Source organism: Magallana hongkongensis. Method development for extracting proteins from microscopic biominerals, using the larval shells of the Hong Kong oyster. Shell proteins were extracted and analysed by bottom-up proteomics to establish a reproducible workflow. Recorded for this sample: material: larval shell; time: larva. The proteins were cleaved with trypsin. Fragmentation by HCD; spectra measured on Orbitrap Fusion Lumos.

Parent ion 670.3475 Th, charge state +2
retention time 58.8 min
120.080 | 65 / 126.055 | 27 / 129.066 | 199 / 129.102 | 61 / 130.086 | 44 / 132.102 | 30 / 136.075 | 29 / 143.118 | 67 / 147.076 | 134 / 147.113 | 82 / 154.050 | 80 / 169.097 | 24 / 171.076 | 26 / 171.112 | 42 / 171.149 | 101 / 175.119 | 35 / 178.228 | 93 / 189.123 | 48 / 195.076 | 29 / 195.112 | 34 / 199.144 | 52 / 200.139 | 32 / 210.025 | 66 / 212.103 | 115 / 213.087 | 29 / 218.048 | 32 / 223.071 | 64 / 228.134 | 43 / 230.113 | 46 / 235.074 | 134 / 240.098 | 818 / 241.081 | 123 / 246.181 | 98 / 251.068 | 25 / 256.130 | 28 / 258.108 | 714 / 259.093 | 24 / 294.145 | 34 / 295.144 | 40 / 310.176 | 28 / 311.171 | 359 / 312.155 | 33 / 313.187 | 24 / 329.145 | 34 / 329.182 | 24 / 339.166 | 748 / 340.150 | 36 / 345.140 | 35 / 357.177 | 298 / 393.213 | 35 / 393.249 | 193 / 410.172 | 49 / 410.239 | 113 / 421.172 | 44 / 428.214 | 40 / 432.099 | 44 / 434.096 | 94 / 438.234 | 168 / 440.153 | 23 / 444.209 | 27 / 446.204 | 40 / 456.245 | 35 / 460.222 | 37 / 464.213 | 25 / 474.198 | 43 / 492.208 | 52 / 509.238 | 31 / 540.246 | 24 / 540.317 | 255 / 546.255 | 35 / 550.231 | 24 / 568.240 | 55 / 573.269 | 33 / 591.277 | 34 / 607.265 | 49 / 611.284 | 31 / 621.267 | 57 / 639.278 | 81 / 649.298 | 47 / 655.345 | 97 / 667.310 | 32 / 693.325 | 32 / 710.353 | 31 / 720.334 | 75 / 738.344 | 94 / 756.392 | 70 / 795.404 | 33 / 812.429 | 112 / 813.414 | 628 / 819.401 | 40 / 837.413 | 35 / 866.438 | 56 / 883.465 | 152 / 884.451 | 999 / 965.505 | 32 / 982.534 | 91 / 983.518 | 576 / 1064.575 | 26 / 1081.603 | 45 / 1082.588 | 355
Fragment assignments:
y8	884.45
b2-H2O	240.10
b3-H2O	339.17
b2	258.11
y7	813.41
y9	983.52
y10	1082.59
b3	357.18
y4	540.32
internal AG	129.07
y3	393.25
b4-H2O	438.23
b2-NH3	241.08
internal VV-CO	171.15
y2	246.18
y5	655.35
y1	147.11
y6	756.39
internal VA-CO	143.12
F immonium	120.08
y1-H2O	129.10
y8-H2O	866.44
internal VV	199.14
internal N[+0.9840]FF	410.17
a2	230.11
internal GTN[+0.9840]F	421.17
y1-NH3	130.09
internal QV	228.13
internal VA	171.11
internal FF	295.14
b3-NH3	340.15
b4	456.25
internal AGTN[+0.9840]	345.14
y7-H2O	795.40
internal QV-CO	200.14
y9-H2O	965.51
internal N[+0.9840]FFV	509.24
y10-H2O	1064.58
a3	329.18
Candidate peptides:
* EQVVAGTN[+0.9840]FFVK (0.99)
PTMs: deamidation on N8 | Elemental formula: C62H94N14O19 | Share of listed intensity explained: 69% | Order not fixed by the main ion series: E1-Q2